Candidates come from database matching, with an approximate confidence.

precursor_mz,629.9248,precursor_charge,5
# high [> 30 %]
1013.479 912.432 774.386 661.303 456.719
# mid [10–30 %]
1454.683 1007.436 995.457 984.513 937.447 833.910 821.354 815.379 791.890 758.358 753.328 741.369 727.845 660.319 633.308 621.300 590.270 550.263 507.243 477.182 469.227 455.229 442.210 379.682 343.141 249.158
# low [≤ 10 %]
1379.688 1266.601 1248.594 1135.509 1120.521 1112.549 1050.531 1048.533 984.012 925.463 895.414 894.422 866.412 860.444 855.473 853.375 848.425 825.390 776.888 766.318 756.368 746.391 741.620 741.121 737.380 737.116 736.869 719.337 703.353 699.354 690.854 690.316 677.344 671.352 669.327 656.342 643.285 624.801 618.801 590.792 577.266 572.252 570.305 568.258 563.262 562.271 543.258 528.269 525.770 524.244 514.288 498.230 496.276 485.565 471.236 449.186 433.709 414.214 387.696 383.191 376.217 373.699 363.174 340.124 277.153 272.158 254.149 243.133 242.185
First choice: ALSDHHIYLEGTLLKPNMVTPGHAC[Propionamide]TQK, probability 99%
Mods: propionamide on C25; Molecular formula: C138H221N39O41S2; Monoisotopic mass: 3144.5849 Da; Protein match: Fructose-bisphosphate aldolase A (ALDOA, P04075); Location: 216-243; Protein's organism: Homo sapiens; Order not shown by the fragments: A1-S3, D4-H5, P16-M18, T26-K28
Matched peaks:
* 912.432 = y8
* 456.719 = y8²⁺
* 661.303 = b6
* 1013.479 = y9
* 774.386 = b7
* 727.845 = y13²⁺
* 621.300 = y5
* 469.227 = b8²⁺
* 937.447 = b8
* 815.379 = y7
* 249.158 = int(IY-CO)
* 343.141 = int(PNM)
* 550.263 = y4
* 379.682 = y6²⁺
* 477.182 = int(SDHH)
* 660.319 = b12-H2O²⁺
* 507.243 = y9²⁺
* 1454.683 = y13
* 758.358 = y6
* 633.308 = a6
* 984.513 = y18²⁺ isotope
* 791.890 = y14²⁺
* 442.210 = int(PNMV)
* 656.342 = y18³⁺
* 254.149 = b3-H2O
* 387.696 = b7²⁺
* 1112.549 = y10
* 277.153 = int(IY)
* 525.770 = b9²⁺
* 1050.531 = b9
* 242.185 = int(LK)
* 699.354 = y19³⁺
* 471.236 = int(KPNM)
* 543.258 = int(PNMVT)
* 340.124 = int(SDH)
* 895.414 = y8-NH3
* 485.565 = y13³⁺
* 243.133 = int(LE)
* 363.174 = int(PGHA)
* 894.422 = y8-H2O
* 746.391 = a7
* 719.337 = y13-NH3²⁺
* 376.217 = y3
* 524.244 = b5
* 272.158 = b3
* 618.801 = b11²⁺
* 984.012 = y18²⁺
* 669.327 = b12²⁺
* 1048.533 = y19²⁺
* 414.214 = int(HIY)
* 528.269 = y14³⁺
* 756.368 = b7-H2O
Further peaks fit a co-eluting peptide: IAENNDLLWMDYHQK, 3+, precursor 630.64. Ions: y5 690.316, y6 821.354, y7 1007.436, y8 1120.521

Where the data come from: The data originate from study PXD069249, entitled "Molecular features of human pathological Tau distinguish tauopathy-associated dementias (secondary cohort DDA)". This sample is of Homo sapiens origin. Brain homogenised, sarkosyl-insoluble fraction isolated, FASP digestion with trypsin, C18 desalting; nanoLC (120 min gradient, C18) on Q Exactive, label-free DDA with HCD. Conditions of this sample: material: brain tissue, Brodmann area 39; extract: sarkosyl-insoluble fraction; clinical group: progressive supranuclear palsy. The peptides result from digestion with trypsin. Acquisition: HCD on Q Exactive HF.